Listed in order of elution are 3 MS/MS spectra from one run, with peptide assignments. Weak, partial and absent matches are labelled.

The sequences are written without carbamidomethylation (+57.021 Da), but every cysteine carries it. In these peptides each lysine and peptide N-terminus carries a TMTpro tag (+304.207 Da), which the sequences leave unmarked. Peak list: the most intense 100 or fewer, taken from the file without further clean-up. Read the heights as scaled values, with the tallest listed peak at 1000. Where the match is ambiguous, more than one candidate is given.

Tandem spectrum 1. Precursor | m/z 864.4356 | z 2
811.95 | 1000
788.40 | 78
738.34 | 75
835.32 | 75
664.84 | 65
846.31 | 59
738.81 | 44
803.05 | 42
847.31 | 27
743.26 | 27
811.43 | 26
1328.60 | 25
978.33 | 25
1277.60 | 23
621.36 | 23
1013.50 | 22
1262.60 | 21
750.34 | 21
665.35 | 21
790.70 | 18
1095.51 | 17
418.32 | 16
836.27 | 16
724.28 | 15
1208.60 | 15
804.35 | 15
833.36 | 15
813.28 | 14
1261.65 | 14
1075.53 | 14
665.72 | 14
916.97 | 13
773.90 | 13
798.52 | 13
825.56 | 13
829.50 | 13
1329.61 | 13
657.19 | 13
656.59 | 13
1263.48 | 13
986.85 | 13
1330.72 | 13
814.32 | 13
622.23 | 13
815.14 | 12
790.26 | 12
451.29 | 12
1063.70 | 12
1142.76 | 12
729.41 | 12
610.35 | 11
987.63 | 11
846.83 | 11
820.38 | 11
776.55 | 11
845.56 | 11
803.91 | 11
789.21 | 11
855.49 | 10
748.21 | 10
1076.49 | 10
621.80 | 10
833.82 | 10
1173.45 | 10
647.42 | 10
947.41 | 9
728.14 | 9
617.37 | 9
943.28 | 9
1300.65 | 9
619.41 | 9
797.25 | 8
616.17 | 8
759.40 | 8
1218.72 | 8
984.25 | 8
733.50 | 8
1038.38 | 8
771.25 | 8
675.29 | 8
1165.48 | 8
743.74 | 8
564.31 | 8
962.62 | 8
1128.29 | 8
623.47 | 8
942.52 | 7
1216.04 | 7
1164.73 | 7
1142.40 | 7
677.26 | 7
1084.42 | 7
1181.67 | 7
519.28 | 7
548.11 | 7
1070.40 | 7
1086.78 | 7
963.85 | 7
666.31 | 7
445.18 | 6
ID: unassigned

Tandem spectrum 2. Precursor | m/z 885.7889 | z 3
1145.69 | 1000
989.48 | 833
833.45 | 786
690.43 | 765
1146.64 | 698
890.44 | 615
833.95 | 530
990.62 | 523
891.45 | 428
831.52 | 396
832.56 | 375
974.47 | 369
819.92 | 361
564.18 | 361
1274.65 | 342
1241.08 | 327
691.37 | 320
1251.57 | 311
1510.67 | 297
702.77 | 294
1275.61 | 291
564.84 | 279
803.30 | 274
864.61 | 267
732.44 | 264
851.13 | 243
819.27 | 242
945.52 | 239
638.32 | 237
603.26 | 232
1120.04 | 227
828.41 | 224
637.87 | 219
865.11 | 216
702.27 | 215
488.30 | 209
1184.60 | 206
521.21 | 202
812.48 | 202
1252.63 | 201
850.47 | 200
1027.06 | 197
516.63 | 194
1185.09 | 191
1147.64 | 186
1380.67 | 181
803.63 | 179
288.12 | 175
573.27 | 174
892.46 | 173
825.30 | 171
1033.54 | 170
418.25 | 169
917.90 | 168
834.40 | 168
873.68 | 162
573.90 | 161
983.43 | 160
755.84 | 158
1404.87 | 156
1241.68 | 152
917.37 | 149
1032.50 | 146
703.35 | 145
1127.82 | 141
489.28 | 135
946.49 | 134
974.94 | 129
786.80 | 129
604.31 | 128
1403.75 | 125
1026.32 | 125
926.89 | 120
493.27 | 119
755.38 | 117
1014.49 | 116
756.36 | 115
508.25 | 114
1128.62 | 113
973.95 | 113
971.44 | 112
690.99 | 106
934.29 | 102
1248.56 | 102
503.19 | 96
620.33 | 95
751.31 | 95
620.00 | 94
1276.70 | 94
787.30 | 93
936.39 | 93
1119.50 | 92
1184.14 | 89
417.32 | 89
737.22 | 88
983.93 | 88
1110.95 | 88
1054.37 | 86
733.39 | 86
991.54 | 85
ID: no peptide assigned

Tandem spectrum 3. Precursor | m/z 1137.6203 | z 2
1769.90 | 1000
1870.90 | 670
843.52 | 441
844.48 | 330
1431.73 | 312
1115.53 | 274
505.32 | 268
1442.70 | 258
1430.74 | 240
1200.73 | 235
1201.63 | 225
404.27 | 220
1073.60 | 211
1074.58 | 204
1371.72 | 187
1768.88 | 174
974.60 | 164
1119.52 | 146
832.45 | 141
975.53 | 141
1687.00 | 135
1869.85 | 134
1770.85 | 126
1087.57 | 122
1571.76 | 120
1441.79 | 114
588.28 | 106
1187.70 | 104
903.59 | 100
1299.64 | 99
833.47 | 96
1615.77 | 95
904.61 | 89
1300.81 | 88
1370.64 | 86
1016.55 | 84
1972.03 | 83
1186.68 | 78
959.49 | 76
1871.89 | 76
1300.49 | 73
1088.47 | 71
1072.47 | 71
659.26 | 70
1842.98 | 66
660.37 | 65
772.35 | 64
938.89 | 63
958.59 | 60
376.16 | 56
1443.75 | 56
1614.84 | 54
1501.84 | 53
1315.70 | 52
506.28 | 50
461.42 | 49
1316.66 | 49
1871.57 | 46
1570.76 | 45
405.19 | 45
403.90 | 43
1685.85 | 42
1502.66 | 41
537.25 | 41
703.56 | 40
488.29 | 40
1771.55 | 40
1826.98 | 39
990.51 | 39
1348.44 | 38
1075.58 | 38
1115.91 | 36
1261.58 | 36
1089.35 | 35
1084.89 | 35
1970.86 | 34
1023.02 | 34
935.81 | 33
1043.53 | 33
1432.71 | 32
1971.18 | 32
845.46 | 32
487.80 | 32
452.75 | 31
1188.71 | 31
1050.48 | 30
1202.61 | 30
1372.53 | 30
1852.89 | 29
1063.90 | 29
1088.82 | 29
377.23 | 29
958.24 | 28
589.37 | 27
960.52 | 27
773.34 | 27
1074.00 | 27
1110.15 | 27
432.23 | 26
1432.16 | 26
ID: VTPTEAAVIEDALAGVEAGR picked at isotope +1
How sure: highly likely, 90%
Modified residues: only the fixed ones
Theoretical neutral mass: 2272.2235 Da
Ion assignments: y9 at 843.52 | b2 at 505.32 | b11 at 1430.74 | y12 at 1200.73 | b1 at 404.27 | b8 at 1073.60 | y18 at 1768.88 | b7 at 974.60 | b5 at 832.45 | y19 at 1869.85 | y11 at 1087.57 | y15 at 1441.79 | y6 at 588.28 | b6 at 903.59 | y13 at 1299.64 | b5+i at 833.47 | y14 at 1370.64 | b9 at 1186.68 | y13+i at 1300.49 | y11+i at 1088.47 | y7 at 659.26 | y8 at 772.35 | y10 at 958.59 | b13 at 1614.84 | b12 at 1501.84 | b10 at 1315.70 | b2+i at 506.28 | b10+i at 1316.66 | y16 at 1570.76 | b1+i at 405.19 | b14 at 1685.85 | b12+i at 1502.66 | b4 at 703.56 | b17 at 1971.18 | y19-NH3 at 1852.89 | y6+i at 589.37 | y8+i at 773.34 | y4 at 432.23

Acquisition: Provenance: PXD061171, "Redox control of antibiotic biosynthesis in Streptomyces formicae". Sample from Streptomyces formicae. Conditions of this sample: material: whole-cell biomass; medium: SFM agar; time: 5 days growth. The digest was prepared with trypsin. Instrument and fragmentation method: Orbitrap Eclipse, CID. Fragment tolerance: 0.5 m/z.